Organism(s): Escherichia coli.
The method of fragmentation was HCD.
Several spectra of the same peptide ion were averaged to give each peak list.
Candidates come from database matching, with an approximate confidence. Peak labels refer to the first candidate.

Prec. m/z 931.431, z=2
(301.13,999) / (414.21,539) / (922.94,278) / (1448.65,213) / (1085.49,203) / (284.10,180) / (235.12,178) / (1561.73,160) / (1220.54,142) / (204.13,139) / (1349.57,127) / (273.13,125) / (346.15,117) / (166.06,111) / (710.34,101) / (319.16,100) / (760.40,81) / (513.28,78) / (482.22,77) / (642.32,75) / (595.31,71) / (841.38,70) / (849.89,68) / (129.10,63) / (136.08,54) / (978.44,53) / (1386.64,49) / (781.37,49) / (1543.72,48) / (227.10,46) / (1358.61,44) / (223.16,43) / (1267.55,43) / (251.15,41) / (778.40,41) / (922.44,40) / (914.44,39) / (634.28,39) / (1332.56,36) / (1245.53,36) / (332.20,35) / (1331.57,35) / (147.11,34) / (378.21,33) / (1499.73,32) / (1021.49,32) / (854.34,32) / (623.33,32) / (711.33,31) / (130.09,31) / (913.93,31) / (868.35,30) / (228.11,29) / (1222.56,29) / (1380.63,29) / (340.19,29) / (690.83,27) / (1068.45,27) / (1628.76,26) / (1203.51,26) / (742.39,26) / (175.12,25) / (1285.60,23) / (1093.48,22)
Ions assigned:
147.11 y1
204.13 y2
319.16 y3
482.22 y4
595.31 y5
710.34 y6
841.38 y7
978.44 y8
1220.54 y11
1349.57 y12
1448.65 y13
1561.73 y14
781.37 y14(2+)
849.89 y15(2+)
301.13 b2
414.21 b3
513.28 b4
642.32 b5
1021.49 b9
1267.55 b11
634.28 b11(2+)
1380.63 b12
690.83 b12(2+)
129.10 y1-H2O
130.09 y1-NH3
1203.51 y11-NH3
1331.57 y12-H2O
1332.56 y12-NH3
273.13 a2
922.44 p-H2O(2+)
223.16 internal-HI-CO
251.15 internal-HI
136.08 immonium Y
711.33 y6+i
Candidates, best first:
  YHIVEGANHMDLYDGK (confidence 0.99)
Elemental formula: C82H120N22O26S
Monoisotopic mass: 1860.8465 Da
Explained intensity: 66%
Source protein: Uncharacterized protein YcjY (ycjY, P76049)
Protein positions: 273-288
Taxon: Escherichia coli
Order not fixed by the main ion series: G6-N8